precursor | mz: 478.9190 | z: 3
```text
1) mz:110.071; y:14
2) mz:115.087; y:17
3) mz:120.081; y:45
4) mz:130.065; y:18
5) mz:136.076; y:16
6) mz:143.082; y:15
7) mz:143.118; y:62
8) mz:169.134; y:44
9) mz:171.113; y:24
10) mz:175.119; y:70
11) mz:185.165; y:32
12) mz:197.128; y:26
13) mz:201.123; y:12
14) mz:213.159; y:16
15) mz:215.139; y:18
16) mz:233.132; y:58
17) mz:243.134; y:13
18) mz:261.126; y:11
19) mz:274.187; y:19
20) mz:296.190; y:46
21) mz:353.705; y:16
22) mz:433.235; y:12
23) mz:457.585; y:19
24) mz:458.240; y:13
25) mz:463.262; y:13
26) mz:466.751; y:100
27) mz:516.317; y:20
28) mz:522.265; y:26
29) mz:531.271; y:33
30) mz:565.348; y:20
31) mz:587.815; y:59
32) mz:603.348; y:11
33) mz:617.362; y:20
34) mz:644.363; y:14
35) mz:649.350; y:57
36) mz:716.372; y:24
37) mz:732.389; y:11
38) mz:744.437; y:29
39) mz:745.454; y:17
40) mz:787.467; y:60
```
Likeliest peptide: M(ox)LIEPEDFLRR
Estimated probability: 99%
Mods: oxidation on M1
Theoretical neutral mass: 1433.7337 Da
Precursor mass error: +1.0 ppm
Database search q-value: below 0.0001
Organism: Frankia alni
Measured neutral mass: 1433.735 Da
Order taken from the database: P5-E6, F8-R10
Matched peaks: 175.12: y1, 296.19: y4++, 353.71: y5++, 466.75: y7++, 531.27: y8++, 587.82: y9++, 644.36: y10++, 261.13: b2, 458.24: y7-NH3++, 522.27: y8-H2O++, 197.13: b2-CH4SO, 233.13: a2, 457.59: precursor-CH4SO+++, 215.14: int. IE-CO, 243.13: int. IE, 120.08: immonium F

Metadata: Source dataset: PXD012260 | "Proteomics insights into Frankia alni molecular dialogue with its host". Source organism: Frankia alni ACN14a. Sample conditions: strain: ACN14a. Digestion was done with trypsin. The instrument used was Q Exactive.